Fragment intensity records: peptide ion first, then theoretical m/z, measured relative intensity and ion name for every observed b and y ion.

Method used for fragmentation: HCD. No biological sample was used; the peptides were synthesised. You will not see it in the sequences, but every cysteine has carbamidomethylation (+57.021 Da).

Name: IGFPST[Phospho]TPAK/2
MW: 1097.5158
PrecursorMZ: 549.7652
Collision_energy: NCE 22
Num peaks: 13
147.113 4 y1+
171.113 8 b2+
315.203 5 y3+
318.181 30 b3+
391.178 40 y7++
415.234 2 b4+
416.250 6 y4+
464.712 55 y8++
493.223 3 y9++
781.349 100 y7+
784.328 1 b7+
928.418 5 y8+
985.439 19 y9+

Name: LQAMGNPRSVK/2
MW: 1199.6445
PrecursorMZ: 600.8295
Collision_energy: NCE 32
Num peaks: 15
147.113 7 y1+
242.150 54 b2+
313.187 28 b3+
333.213 2 y3+
444.740 4 y8++
480.258 14 y9++
544.287 17 y10++
586.367 19 y5+
700.410 5 y6+
757.432 34 y7+
888.472 32 y8+
955.478 1 b9+
959.509 100 y9+
1054.546 4 b10+
1087.568 3 y10+

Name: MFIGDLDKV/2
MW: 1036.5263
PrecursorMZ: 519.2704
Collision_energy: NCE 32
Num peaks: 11
118.086 3 y1+
246.181 30 y2+
279.116 77 b2+
361.208 18 y3+
392.200 5 b3+
474.292 19 y4+
564.249 1 b5+
589.319 10 y5+
646.341 85 y6+
759.425 100 y7+
906.493 35 y8+

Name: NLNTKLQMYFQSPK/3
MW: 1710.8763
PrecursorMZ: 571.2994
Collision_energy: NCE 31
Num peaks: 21
147.113 14 y1+
228.134 35 b2+
244.166 34 y2+
303.666 3 y5++
331.198 36 y3+
342.706 6 b6++
385.198 11 y6++
406.735 4 b7++
459.256 24 y4+
571.320 76 b5+
606.325 88 y5+
684.404 17 b6+
685.860 7 y11++
734.866 8 b12++
742.882 17 y12++
769.388 100 y6+
812.462 18 b7+
900.428 74 y7+
943.503 8 b8+
1028.487 23 y8+
1141.571 15 y9+

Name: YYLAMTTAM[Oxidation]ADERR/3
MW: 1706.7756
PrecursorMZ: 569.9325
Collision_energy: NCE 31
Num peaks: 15
175.119 8 y1+
230.635 1 y3++
327.134 39 b2+
331.220 8 y2+
432.703 1 y7++
440.218 7 b3+
460.263 10 y3+
483.227 3 y8++
511.255 1 b4+
533.751 13 y9++
599.271 27 y10++
634.790 59 y11++
646.327 2 y5+
691.332 100 y12++
772.863 19 y13++

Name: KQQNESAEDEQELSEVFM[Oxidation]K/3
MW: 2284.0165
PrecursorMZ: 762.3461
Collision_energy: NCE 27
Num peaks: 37
147.113 14 y1+
257.161 4 b2+
294.148 24 y2+
358.172 2 b6++
378.683 2 y6++
385.219 9 b3+
435.225 5 y7++
441.217 50 y3+
458.212 3 b8++
499.262 5 b4+
515.725 12 b9++
540.285 28 y4+
563.776 3 y9++
580.247 18 b10++
628.305 21 b5+
644.276 17 b11++
669.328 26 y5+
685.811 1 y11++
708.797 41 b12++
715.337 14 b6+
750.332 2 y12++
756.360 100 y6+
765.339 9 b13++
786.374 29 b7+
808.855 4 b14++
869.444 61 y7+
873.377 3 b15++
915.417 33 b8+
922.911 2 b16++
998.486 36 y8+
1030.444 27 b9+
1126.545 11 y9+
1159.486 24 b10+
1255.588 2 y10+
1287.545 7 b11+
1370.614 3 y11+
1416.587 7 b12+